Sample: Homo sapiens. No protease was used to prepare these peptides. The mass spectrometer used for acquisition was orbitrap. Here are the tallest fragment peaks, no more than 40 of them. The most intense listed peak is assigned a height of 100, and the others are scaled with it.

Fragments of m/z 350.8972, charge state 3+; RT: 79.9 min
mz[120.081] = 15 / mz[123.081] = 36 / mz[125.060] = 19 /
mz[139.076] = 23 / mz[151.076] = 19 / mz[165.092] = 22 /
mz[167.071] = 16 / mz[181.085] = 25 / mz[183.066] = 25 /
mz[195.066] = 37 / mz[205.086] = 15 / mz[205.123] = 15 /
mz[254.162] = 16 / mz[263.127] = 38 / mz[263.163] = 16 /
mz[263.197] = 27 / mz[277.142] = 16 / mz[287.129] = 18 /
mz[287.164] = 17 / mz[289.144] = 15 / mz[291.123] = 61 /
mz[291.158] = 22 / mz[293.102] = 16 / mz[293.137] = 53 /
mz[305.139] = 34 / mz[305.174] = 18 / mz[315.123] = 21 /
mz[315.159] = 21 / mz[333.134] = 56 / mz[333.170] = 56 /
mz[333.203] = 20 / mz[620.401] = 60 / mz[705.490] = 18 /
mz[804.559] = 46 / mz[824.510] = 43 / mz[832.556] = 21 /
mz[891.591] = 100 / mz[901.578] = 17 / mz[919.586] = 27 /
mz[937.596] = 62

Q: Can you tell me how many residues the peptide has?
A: Peptide length = 9 residues.

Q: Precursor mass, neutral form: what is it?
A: 1049.670 Da, the result of (m/z minus 1.00728) times 3.

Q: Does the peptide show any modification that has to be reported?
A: No, none to report.

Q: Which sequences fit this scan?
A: LPRPRIVSL
Confidence: 0.85

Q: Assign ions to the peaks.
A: b(5) 620.401 | a(7) 804.559 | b(7) 832.556 | a(8) 891.591 | b(8)-H2O 901.578 | b(8) 919.586 | y(8) 937.596

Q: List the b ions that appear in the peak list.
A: b5, b7 and b8.

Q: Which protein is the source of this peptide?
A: Zinc finger protein 462 (ZNF462, Q96JM2), residues 2112 to 2120.

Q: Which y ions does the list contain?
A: y8.

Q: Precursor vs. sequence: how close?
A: Theoretical m/z = 350.8976, thus error = -1.1 ppm.